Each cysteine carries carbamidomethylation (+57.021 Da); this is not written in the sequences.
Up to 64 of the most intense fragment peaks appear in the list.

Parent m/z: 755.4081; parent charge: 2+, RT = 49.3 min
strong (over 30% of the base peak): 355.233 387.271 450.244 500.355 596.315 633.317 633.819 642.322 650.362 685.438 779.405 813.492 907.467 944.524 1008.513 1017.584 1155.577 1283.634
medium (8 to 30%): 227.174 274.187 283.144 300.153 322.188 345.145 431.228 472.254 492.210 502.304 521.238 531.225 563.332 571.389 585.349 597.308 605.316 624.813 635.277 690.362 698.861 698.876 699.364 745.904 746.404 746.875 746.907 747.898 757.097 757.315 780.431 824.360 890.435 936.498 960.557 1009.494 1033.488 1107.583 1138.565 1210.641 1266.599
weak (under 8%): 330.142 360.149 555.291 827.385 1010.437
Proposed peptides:
1) ILQFTQESIQFR (prob. 99%)
Chemical formula: C69H108N18O20
Share of listed intensity explained: 54%
Bonds covered: 10 of 11
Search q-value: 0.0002
Taxon: Candidatus Lokiarchaeum
Precursor neutral mass: 1508.802 Da
Order not fixed by the main ion series: F11-R12
Peak labels: 227.174 = b2, 322.188 = y2, 355.233 = b3, 450.244 = y3, 502.304 = b4, 563.332 = y4, 585.349 = b5-H2O, 633.317 = y10-H2O(2+), 633.819 = y10-NH3(2+), 642.322 = y10(2+), 650.362 = y5, 690.362 = y11-NH3(2+), 698.861 = y11(2+), 746.404 = prec-H2O(2+), 779.405 = y6, 890.435 = y7-NH3, 907.467 = y7, 1008.513 = y8, 1138.565 = y9-NH3, 1155.577 = y9, 1266.599 = y10-NH3, 1283.634 = y10

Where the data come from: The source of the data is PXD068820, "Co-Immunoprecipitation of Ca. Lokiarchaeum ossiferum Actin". Sample source (organism): Candidatus Lokiarchaeum ossiferum. Conditions of this sample: material: formaldehyde-crosslinked cell lysate; treatment: IgG beads (control); extract: immunoprecipitation, on-bead digest. Protein digestion was performed with trypsin. The mass spectrometer used for acquisition was timsTOF HT.